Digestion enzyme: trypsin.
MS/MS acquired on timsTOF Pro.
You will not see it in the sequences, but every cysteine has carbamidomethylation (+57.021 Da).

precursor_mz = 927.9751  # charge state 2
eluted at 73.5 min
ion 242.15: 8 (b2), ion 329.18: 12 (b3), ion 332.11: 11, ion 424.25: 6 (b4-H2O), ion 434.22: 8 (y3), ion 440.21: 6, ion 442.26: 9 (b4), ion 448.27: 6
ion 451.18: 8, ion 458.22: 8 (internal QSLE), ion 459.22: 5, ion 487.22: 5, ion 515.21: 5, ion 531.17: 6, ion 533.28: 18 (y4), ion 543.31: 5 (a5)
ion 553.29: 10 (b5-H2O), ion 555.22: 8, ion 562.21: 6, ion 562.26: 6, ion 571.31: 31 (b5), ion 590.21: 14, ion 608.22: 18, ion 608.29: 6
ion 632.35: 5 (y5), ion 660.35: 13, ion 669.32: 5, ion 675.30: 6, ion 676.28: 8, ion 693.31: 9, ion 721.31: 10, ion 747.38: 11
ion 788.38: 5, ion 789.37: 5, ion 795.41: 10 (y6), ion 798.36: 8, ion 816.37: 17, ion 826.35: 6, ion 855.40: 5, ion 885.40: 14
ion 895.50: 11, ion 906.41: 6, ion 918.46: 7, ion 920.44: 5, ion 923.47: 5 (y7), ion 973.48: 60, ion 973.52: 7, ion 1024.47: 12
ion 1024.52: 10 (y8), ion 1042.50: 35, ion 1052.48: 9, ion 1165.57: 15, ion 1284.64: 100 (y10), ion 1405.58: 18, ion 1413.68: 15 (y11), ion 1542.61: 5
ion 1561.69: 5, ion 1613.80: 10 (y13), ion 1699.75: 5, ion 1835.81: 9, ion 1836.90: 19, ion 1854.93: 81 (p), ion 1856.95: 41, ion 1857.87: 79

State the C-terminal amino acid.
Arginine, R.

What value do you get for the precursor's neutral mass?
It comes to 1853.936 Da, via (m/z − 1.00728) × 2.

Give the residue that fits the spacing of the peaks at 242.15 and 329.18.
The interval measures 87.03 and matches serine (S), residue mass 87.03.

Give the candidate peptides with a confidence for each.
LQSLEPYTQYVVQMR (0.99)